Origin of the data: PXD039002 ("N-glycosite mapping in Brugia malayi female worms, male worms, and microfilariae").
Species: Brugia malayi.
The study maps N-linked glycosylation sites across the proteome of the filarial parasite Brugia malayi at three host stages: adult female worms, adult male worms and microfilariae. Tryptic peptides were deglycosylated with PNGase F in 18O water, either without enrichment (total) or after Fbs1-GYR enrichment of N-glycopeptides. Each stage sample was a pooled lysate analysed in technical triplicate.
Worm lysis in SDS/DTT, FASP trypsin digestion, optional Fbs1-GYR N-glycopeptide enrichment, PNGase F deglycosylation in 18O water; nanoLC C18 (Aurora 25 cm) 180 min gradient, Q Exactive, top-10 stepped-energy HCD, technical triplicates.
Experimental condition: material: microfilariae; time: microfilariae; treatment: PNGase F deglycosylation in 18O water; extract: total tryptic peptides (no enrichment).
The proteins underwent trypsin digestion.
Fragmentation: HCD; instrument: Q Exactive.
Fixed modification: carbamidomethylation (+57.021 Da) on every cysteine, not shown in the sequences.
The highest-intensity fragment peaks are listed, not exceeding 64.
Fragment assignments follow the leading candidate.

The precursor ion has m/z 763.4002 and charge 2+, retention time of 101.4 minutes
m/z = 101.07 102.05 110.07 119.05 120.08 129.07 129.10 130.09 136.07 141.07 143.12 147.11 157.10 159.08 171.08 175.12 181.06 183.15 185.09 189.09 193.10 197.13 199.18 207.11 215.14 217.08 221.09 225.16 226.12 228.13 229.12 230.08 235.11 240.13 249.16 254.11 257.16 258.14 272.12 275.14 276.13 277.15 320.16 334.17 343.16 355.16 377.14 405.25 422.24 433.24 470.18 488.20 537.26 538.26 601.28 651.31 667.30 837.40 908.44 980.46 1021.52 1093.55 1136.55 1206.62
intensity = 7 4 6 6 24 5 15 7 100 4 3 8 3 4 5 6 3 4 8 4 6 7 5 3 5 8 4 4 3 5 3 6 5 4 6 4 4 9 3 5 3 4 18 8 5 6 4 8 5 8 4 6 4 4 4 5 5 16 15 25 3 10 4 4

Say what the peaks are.
147.11 y1, 422.24 y3, 537.26 y4, 651.31 y5, 980.46 y8, 1093.55 y9, 1206.62 y10, 157.10 b2, 320.16 b3, 433.24 b4, 130.09 y1-NH3, 257.16 y2-H2O, 258.14 y2-NH3, 129.10 a2, 405.25 a4, 189.09 SE-CO internal, 193.10 GY-CO internal, 217.08 SE internal, 221.09 GY internal, 228.13 IN internal, 230.08 ND internal, 249.16 YL-CO internal, 276.13 FQ internal, 277.15 YL internal, 334.17 GYL internal, 343.16 IND internal, 377.14 NDF internal, 101.07 imm Q, 102.05 imm E, 120.08 imm F, 136.07 imm Y

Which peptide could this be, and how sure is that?
VGYLISEINDFQK
Confidence in the match: 99%

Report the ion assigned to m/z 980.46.
mz=980.46; ion=y8; description=the last 8 residues (SEINDFQK), charge 1+